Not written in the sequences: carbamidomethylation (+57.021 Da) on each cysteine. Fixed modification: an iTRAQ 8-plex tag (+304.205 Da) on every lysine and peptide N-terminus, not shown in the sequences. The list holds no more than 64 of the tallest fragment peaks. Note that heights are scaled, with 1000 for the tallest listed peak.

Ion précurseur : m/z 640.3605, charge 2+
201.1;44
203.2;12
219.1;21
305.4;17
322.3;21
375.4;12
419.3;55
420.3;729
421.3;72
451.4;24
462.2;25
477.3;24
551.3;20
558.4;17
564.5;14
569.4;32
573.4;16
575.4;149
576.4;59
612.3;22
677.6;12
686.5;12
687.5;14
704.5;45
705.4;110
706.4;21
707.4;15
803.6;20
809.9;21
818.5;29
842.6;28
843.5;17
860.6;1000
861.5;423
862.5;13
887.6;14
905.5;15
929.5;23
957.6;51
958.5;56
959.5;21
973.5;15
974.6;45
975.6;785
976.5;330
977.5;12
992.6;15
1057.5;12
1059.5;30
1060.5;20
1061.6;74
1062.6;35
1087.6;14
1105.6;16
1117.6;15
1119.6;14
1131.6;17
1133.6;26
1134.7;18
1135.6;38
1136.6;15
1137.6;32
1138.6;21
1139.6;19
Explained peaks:
420.3: b1
421.3: b1 M+1
462.2: y4
477.3: b2
575.4: y5
576.4: b3
704.5: y6
705.4: b4
706.4: b4 M+1
803.6: y7
818.5: b5
842.6: y8-H2O
860.6: y8
861.5: y8 M+1
905.5: b6
974.6: b7-H2O
975.6: b7-NH3
976.5: b7-NH3 M+1
992.6: b7
Possible peptides:
1. N(+0.98)GVELSSLR [99%]
Chemical formula: C47[13C]7H94N15[15N]O19
Calculated monoisotopic mass: 1278.7086 Da
Error: -1.7 ppm
Bond coverage: 7 of 8
Source protein: GRIP1-associated protein 1 (Gripap1, Q9JHZ4)
Residues the ladder does not order: L8-R9

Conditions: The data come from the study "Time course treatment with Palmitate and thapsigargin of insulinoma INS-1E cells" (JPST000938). The sample comes from Rattus rattus. The sample: material: INS-1E insulinoma cells; strain: INS-1E. The protein sample was treated with trypsin for digestion. Mass spectrometer: LTQ Orbitrap Velos. Fragmentation method: CID. Fragments were measured at unit resolution, so match them within 0.5 m/z.